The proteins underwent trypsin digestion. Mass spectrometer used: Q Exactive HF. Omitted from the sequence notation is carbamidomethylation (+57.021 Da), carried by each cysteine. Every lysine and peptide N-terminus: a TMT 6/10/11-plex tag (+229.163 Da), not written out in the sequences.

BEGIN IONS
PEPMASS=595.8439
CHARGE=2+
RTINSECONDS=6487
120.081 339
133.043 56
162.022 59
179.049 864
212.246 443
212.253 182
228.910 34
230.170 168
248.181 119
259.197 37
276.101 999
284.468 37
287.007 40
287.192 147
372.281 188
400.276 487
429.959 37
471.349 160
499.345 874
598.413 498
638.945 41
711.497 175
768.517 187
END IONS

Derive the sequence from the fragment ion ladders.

The neutral mass of the precursor (m/z 595.8439, 2+) is 1189.673 Da.

b series read N-terminus first; origin at a proton (1.007):
b1 287.192: +286.185 = G with the terminal +229.16
b2 400.276: +113.084 = L/I
b3 499.345: +99.069 = V
b4 598.413: +99.068 = V
b5 711.497: +113.084 = L/I
b6 768.517: +57.020 = G
MH+ - H2O - last b ion: 404.15 = a stretch that the mass alone does not identify

The steps fix GLVVLG(404.15 Da), where a mass stands for residues that they leave open. Mass does not tell L from I, so L stands for either.

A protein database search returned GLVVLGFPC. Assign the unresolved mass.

FPC(cam) weighs 404.152, for the gap of 404.15.
The peptide's calculated mass is 1189.673 Da.

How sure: near certain
Peak assignments: 179.05 y1; 276.10 y2; 287.19 b1; 400.28 b2; 499.35 b3; 598.41 b4; 711.50 b5; 768.52 b6; 259.20 a1; 372.28 a2; 471.35 a3; 120.08 F immonium; 133.04 C(cam) immonium; 230.17 tag ion